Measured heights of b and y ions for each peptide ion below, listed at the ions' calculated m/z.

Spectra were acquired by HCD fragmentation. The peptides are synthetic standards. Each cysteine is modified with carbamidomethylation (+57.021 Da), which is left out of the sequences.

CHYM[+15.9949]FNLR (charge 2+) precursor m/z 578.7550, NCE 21
peak(175.119, 8.44) [y1]  peak(288.203, 1.90) [y2]  peak(298.097, 92.33) [b2]  peak(402.246, 4.02) [y3]  peak(461.160, 20.03) [b3]
peak(498.740, 35.23) [y7²⁺]  peak(549.314, 13.92) [y4]  peak(608.196, 7.37) [b4]  peak(696.350, 24.22) [y5]  peak(755.264, 3.20) [b5]
peak(859.413, 100.00) [y6]  peak(869.307, 1.82) [b6]  peak(982.391, 5.76) [b7]

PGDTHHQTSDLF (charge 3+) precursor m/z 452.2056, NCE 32
peak(155.081, 14.26) [b2]  peak(166.086, 100.00) [y1]  peak(270.108, 14.49) [b3]  peak(387.170, 18.03) [b7²⁺]  peak(437.694, 12.82) [b8²⁺]
peak(481.210, 5.20) [b9²⁺]  peak(508.215, 18.63) [b5]  peak(538.723, 78.81) [b10²⁺]  peak(645.274, 24.11) [b6]  peak(1076.439, 15.19) [b10]

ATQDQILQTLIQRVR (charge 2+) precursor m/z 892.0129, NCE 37
peak(173.092, 3.27) [b2]  peak(175.119, 29.27) [y1]  peak(274.187, 8.39) [y2]  peak(301.151, 4.66) [b3]  peak(416.178, 15.99) [b4]
peak(430.288, 3.51) [y3]  peak(507.314, 3.38) [y8²⁺]  peak(544.236, 15.05) [b5]  peak(558.347, 4.80) [y4]  peak(563.856, 5.87) [y9²⁺]
peak(620.398, 8.56) [y10²⁺]  peak(657.320, 9.20) [b6]  peak(671.431, 4.37) [y5]  peak(684.428, 100.00) [y11²⁺]  peak(741.941, 7.98) [y12²⁺]
peak(770.404, 3.20) [b7]  peak(784.515, 5.38) [y6]  peak(805.970, 7.26) [y13²⁺]  peak(856.494, 6.38) [y14²⁺]  peak(885.563, 9.70) [y7]
peak(898.463, 1.29) [b8]  peak(999.511, 1.02) [b9]  peak(1013.621, 12.07) [y8]  peak(1126.705, 15.09) [y9]  peak(1239.790, 4.31) [y10]
peak(1482.875, 2.22) [y12]  peak(1509.838, 3.71) [b13]  peak(1608.907, 1.16) [b14]

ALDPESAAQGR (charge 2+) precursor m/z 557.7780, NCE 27
peak(175.119, 4.62) [y1]  peak(185.128, 26.10) [b2]  peak(232.140, 3.20) [y2]  peak(300.155, 27.05) [b3]  peak(359.678, 0.58) [y7²⁺]
peak(360.199, 3.99) [y3]  peak(397.208, 1.01) [b4]  peak(408.204, 100.00) [y8²⁺]  peak(431.236, 9.10) [y4]  peak(465.717, 36.04) [y9²⁺]
peak(502.273, 7.13) [y5]  peak(522.259, 2.92) [y10²⁺]  peak(526.251, 5.22) [b5]  peak(589.305, 18.60) [y6]  peak(684.320, 2.08) [b7]
peak(718.348, 6.38) [y7]  peak(815.401, 36.55) [y8]  peak(930.428, 16.36) [y9]

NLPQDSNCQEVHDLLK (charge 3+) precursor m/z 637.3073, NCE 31
peak(147.113, 19.25) [y1]  peak(187.144, 3.28) [y3²⁺]  peak(228.134, 21.84) [b2]  peak(260.197, 6.75) [y2]  peak(325.187, 2.16) [b3]
peak(373.281, 5.92) [y3]  peak(488.308, 10.54) [y4]  peak(571.287, 3.45) [y9²⁺]  peak(625.367, 19.92) [y5]  peak(671.825, 5.57) [y11²⁺]
peak(724.435, 10.11) [y6]  peak(729.338, 15.98) [y12²⁺]  peak(769.348, 17.61) [b7]  peak(793.367, 16.19) [y13²⁺]  peak(841.894, 100.00) [y14²⁺]
peak(853.478, 9.52) [y7]  peak(981.536, 5.17) [y8]  peak(1141.567, 5.07) [y9]  peak(1255.610, 3.09) [y10]  peak(1342.642, 3.79) [y11]
peak(1457.669, 12.62) [y12]